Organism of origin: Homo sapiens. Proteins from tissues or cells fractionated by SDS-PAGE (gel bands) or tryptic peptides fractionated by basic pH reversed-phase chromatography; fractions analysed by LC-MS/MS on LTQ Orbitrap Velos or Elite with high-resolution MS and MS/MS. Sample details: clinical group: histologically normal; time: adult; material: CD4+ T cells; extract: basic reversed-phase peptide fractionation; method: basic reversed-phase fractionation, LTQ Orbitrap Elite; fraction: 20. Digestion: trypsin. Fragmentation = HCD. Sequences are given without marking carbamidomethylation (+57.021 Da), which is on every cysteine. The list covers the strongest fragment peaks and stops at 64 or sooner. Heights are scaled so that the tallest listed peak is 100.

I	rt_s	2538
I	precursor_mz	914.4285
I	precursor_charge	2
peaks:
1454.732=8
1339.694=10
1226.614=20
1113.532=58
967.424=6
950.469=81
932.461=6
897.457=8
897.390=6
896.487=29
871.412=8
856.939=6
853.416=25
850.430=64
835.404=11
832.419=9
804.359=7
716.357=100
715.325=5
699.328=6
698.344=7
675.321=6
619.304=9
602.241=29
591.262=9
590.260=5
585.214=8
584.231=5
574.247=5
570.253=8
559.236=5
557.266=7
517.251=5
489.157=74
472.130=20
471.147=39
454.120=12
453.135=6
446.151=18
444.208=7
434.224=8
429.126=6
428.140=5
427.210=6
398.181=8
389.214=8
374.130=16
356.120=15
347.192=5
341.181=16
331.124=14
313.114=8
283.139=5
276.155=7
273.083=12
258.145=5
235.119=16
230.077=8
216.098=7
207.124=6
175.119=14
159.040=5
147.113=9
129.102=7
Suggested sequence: [Carbamyl]-DNTDLIYPHPNASAEK, very strong
Molecular formula: C78H118N22O29 | Monoisotopic mass: 1826.8435 Da | Precursor error: -0.6 ppm | Matched intensity: 73% | Bond coverage: 14 of 15 | Protein match: TBC1 domain family member 2B (TBC1D2B, Q9UPU7) | Species: Homo sapiens | Order not shown by the fragments: N11-A12
Peak annotations: y1-H2O (129.102); y1 (147.113); b1 (159.040); internal PH-CO (207.124); internal NT (216.098); internal PH (235.119); y2-H2O (258.145); b2 (273.083); y2 (276.155); internal PNA (283.139); internal NTD-H2O (313.114); internal NTD (331.124); y3 (347.192); b3-H2O (356.120); b3 (374.130); internal YPH (398.181); y8++ (427.210); y4 (434.224); internal NTDL (444.208); b4-H2O (471.147); b4-NH3 (472.130); b4 (489.157); internal PHPNA (517.251); y10++ (557.266); internal PNASAE (570.253); a5 (574.247); b5-H2O (584.231); b5-NH3 (585.214); b5 (602.241); y6 (619.304); y7-H2O (698.344); y7-NH3 (699.328); b6 (715.325); y7 (716.357); y15++ (835.404); y8 (853.416); y9-H2O (932.461); y9 (950.469); y10 (1113.532); y11 (1226.614); y12 (1339.694); y13 (1454.732)